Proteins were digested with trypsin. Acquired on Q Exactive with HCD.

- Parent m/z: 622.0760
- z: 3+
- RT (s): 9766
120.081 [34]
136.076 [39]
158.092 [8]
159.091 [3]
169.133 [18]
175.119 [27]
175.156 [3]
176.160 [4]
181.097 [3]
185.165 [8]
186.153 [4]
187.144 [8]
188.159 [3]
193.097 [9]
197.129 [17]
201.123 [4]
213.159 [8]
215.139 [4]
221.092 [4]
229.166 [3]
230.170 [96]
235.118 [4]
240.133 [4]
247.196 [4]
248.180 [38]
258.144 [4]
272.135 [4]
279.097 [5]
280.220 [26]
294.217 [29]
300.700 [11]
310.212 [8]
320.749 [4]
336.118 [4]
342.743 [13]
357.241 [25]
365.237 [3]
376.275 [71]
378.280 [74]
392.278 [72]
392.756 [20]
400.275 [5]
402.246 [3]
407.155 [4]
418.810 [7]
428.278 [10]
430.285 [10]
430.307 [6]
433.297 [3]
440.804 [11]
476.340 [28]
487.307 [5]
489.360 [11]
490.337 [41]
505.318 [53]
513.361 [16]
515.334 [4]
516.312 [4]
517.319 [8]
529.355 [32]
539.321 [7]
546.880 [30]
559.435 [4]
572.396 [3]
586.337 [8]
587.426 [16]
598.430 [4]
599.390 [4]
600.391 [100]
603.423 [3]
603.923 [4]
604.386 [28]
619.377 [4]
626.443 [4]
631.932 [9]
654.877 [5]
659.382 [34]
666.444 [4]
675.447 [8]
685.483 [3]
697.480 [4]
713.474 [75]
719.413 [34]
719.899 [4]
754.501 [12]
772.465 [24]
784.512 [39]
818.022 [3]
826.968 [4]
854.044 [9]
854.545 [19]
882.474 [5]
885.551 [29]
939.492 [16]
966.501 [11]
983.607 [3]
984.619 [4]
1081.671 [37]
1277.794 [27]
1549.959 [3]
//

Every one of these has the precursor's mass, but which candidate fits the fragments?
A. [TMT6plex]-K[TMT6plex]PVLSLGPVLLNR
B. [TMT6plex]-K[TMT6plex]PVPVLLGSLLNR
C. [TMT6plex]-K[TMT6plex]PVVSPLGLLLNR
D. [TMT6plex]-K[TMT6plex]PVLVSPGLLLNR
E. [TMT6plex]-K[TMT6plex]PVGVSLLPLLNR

Answer: B

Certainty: very high
Fragment matches: {"158.092": "y1-NH3", "175.119": "y1", "230.170": "tag ion", "240.133": "internal LGS-H2O", "258.144": "internal LGS", "272.135": "y2-NH3", "294.217": "b1^2+", "310.212": "internal PVL", "342.743": "b2^2+", "392.278": "b3^2+", "402.246": "y3", "440.804": "b4^2+", "490.337": "b5^2+", "515.334": "y4", "546.880": "b6^2+", "559.435": "a1", "587.426": "b1", "603.423": "b7^2+", "603.923": "b7^2+ isotope", "631.932": "b8^2+", "659.382": "y6", "666.444": "b9-H2O^2+", "675.447": "b9^2+", "772.465": "y7", "885.551": "y8", "984.619": "y9", "1081.671": "y10", "1277.794": "y12"}